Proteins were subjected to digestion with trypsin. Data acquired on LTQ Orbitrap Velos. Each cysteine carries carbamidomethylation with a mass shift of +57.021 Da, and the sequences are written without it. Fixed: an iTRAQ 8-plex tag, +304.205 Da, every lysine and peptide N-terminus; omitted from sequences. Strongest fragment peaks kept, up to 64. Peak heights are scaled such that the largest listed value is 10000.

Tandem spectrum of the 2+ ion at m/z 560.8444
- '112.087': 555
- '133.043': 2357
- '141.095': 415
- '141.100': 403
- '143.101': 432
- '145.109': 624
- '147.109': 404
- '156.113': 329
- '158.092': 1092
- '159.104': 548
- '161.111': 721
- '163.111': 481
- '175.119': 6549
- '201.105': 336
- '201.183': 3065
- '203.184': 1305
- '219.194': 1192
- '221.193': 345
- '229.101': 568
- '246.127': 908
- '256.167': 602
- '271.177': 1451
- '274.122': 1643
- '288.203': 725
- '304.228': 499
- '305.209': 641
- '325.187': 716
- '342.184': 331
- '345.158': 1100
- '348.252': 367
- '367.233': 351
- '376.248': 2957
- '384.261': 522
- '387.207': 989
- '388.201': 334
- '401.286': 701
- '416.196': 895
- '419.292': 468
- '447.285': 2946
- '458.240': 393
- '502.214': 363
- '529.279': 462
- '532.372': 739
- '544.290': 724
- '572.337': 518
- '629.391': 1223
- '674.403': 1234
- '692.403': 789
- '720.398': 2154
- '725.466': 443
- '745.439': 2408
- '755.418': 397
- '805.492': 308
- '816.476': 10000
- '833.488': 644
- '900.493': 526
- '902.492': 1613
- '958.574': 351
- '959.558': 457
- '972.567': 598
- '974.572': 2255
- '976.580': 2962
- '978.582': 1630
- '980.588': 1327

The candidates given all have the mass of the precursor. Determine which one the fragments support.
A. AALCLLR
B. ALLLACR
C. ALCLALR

Answer: A

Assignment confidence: 0.90
Peak labels: 112.087 [immonium R-NH3] | 133.043 [immonium C(cam)] | 158.092 [y1-NH3] | 175.119 [y1] | 271.177 [y2-NH3] | 288.203 [y2] | 345.158 [internal ALC] | 348.252 [a1] | 376.248 [b1] | 384.261 [y3-NH3] | 387.207 [internal LCL] | 401.286 [y3] | 419.292 [a2] | 447.285 [b2] | 458.240 [internal ALCL] | 532.372 [a3] | 544.290 [y4-NH3] | 674.403 [y5] | 692.403 [a4] | 720.398 [b4] | 745.439 [y6] | 805.492 [a5] | 833.488 [b5]